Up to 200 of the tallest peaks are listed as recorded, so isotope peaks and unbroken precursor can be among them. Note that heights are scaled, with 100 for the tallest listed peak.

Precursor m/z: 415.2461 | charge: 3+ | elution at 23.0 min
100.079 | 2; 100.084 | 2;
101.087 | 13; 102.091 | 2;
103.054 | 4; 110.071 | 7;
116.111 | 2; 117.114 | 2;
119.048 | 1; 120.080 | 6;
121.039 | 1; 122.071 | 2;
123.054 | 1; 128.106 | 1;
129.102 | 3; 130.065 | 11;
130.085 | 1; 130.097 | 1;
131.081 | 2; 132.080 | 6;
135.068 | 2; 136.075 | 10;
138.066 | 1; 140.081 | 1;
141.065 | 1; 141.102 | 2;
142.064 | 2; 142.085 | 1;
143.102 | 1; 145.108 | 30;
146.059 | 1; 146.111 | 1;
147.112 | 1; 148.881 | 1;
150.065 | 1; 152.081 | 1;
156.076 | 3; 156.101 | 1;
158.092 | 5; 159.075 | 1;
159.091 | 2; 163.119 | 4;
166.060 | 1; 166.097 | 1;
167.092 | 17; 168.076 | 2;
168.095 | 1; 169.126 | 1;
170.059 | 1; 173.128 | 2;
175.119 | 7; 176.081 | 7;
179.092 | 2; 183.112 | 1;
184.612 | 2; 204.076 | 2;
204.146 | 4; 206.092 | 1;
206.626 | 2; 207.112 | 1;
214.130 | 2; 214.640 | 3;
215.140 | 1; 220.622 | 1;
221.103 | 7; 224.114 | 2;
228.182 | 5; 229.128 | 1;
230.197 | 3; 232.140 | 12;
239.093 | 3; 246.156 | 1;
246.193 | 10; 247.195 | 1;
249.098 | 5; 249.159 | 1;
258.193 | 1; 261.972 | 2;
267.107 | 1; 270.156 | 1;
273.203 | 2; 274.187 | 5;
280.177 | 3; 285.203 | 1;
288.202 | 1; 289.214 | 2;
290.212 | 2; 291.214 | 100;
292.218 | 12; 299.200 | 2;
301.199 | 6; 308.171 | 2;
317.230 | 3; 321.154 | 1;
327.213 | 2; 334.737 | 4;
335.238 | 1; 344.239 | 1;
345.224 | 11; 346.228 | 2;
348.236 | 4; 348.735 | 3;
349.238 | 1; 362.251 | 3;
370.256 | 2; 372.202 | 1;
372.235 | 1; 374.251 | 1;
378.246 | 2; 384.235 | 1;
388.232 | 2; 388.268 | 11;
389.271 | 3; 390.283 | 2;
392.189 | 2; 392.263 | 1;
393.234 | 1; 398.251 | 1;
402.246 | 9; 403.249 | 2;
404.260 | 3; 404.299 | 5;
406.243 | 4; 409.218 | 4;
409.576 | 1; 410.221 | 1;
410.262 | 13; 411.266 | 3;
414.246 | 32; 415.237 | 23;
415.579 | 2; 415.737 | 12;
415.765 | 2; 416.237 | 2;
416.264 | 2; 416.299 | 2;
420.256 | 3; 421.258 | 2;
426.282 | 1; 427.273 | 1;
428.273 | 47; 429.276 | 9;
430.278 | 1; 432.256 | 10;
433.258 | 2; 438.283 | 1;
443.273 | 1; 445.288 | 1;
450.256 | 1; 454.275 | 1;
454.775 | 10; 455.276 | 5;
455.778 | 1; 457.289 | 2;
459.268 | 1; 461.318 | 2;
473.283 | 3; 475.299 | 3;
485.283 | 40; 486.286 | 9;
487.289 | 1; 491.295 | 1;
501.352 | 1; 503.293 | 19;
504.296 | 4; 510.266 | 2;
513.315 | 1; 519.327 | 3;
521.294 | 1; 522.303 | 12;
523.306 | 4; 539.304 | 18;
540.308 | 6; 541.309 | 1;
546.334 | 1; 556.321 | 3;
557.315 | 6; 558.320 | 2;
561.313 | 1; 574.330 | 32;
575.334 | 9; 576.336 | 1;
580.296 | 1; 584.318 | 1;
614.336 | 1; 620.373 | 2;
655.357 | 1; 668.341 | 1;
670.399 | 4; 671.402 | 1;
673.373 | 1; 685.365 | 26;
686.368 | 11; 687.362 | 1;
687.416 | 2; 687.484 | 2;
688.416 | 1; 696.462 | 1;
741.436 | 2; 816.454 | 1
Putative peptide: [+144.1021]-SISAALEHK[+144.1021]
Chance of being right: 99%
Mods: an iTRAQ 4-plex tag on the N-terminus and an iTRAQ 4-plex tag on K9
Backbone bonds with an ion: 8 of 8
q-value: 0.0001
Organism: Homo sapiens
Order not fixed by the main ion series: none
Ion assignments:
291.21: y1
428.27: y2
214.64: y2 2+
557.32: y3
670.40: y4
741.44: y5
450.26: y7 2+
232.14: b1
345.22: b2
432.26: b3
503.29: b4
574.33: b5
687.42: b6
816.45: b7
273.20: y1-H2O
274.19: y1-NH3
410.26: y2-H2O
539.30: y3-H2O
270.16: y3-H2O 2+
327.21: b2-H2O
485.28: b4-H2O
556.32: b5-H2O
204.15: a1
317.23: a2
404.26: a3
475.30: a4
546.33: a5
131.08: SA-CO internal
141.07: SA-H2O internal
159.08: SA internal
249.10: EH-H2O internal
267.11: EH internal
110.07: H immonium
145.11: tag ion
116.11: reporter ion
117.11: reporter ion
146.11: tag ion isotope
215.14: y2 2+ isotope
292.22: y1 isotope
346.23: b2 isotope
411.27: y2-H2O isotope
429.28: y2 isotope
430.28: y2 2nd isotope
433.26: b3 isotope
486.29: b4-H2O isotope
487.29: b4-H2O 2nd isotope
504.30: b4 isotope
540.31: y3-H2O isotope
541.31: y3-H2O 2nd isotope
558.32: y3 isotope
575.33: b5 isotope
576.34: b5 2nd isotope
671.40: y4 isotope
688.42: b6 isotope

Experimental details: The sample analysed here came from Homo sapiens. Sample conditions: material: brain vessel tissue; groups in itraq mix: control and three intracranial aneurysm subgroups (pooled). The proteins had been digested by trypsin. MS instrument: LTQ Orbitrap | fragmentation: HCD.